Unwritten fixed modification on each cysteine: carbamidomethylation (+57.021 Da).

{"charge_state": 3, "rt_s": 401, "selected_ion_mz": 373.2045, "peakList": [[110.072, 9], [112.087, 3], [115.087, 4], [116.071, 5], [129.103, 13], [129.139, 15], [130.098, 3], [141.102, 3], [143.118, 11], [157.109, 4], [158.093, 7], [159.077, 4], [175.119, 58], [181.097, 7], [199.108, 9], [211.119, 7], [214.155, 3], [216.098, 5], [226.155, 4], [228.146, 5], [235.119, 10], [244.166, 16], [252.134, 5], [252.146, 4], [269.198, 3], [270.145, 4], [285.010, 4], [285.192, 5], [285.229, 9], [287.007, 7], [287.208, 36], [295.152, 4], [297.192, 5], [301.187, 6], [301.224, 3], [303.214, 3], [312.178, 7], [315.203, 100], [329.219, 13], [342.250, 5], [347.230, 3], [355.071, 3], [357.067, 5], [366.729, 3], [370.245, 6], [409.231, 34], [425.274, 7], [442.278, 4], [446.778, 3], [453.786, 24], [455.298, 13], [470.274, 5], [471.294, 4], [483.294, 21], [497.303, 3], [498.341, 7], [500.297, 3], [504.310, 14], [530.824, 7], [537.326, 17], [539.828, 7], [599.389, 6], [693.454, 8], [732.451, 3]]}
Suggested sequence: ARLEETDRK (prob. 90%)
Mods: none | Chemical formula: C45H80N16O17 | Mass error: +2.6 ppm | Share of listed intensity explained: 6% | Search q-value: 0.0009 | Protein match: Glutamine--tRNA ligase (Qars1, Q8BML9) | Position in protein: 194-202 | Taxon: Mus musculus | Neutral mass: 1116.592 Da
Fragment annotation: y2 (303.214), b2 (228.146), b4 (470.274), y1-18 (129.103), b2-17 (211.119), a4 (442.278), R-17 immonium (112.087)

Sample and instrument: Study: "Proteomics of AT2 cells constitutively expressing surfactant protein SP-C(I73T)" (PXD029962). The sample originates from Mus musculus. Sample conditions: strain: C57BL/6J; material: isolated lung alveolar type 2 cells; genotype: Sftpc I73T knock-in with Emc3 deletion in AT2 cells (I73T/CreERT;Emc3 flox/flox). Digestion of the proteins employed trypsin. Which instrument and fragmentation? Q Exactive HF and HCD.